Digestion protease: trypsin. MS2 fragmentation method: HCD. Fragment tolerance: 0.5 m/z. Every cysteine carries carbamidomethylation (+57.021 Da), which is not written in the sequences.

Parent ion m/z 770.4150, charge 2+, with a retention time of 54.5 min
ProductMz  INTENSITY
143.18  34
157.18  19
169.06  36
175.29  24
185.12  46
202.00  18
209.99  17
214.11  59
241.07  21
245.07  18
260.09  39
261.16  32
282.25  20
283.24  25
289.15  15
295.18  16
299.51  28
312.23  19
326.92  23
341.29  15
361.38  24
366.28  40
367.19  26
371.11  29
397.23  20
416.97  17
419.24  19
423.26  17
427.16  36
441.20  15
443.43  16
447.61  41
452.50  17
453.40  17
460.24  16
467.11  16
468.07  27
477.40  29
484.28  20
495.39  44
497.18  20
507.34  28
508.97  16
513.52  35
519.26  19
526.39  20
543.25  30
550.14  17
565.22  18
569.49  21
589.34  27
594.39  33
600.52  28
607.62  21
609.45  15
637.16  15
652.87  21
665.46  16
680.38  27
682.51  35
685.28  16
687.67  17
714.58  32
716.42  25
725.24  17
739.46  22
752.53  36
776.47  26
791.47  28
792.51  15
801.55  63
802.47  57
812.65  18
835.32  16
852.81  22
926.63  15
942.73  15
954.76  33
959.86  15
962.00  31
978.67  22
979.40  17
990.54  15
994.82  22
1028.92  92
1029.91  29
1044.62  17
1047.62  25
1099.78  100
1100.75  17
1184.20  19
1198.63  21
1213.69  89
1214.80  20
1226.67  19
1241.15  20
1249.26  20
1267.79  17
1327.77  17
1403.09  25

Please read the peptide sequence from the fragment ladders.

Neutral precursor mass: 1538.815 Da, from m/z 770.4150 at charge 2+.

y series, read from the C-terminus, beginning at water plus a proton (19.018):
y1 175.29: +156.27 = R
y? 513.52: +338.23 = an open gap
y? 600.52: +87.00 = S
y? 714.58: +114.06 = N
y? 801.55: +86.97 = S
y? 1028.92: +227.37 = tentatively A + R, or K/Q + V, or L/I + N, order unknown
y? 1099.78: +70.86 = A
y? 1213.69: +113.91 = N
From the last y ion up to MH+: 326.13 = a gap consistent with Y + Y

Beginning at a proton (1.007), read the b ions from the N-terminus:
b2 143.18: +142.17 = a gap consistent with A + A
b3 214.11: +70.93 = A
b5 441.20: +227.09 = tentatively A + R, or K/Q + V, or L/I + N, order unknown
b? 739.46: +298.26 = an open gap

The complement of y 1213.69 lies 113.03 from b 214.11: L/I

That gives {142.17}ALNA{227.37}SNS{338.23}R; these steps do not settle the rest. L stands for leucine or isoleucine, which have the same mass.

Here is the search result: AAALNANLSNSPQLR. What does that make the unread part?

Gap 142.17 -> AA (142.074)
Gap 227.37 -> NL (227.127)
Gap 338.23 -> PQL (338.195)
Whole peptide: calculated 1538.817 Da, measured 1538.815.

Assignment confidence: 99%
Peak labels: b2 (143.18), y1-H2O (157.18), y1 (175.29), b3 (214.11), b5-H2O (423.26), b5 (441.20), b6-NH3 or y4-H2O (495.39), y4 (513.52), y5 (600.52), y11++ (607.62), b7-NH3 (609.45), y6 (714.58), b8 (739.46), y7 (801.55), y9 (1028.92), y9 iso1 (1029.91), y10 (1099.78), y10 iso1 (1100.75), y11 (1213.69), y11 iso1 (1214.80)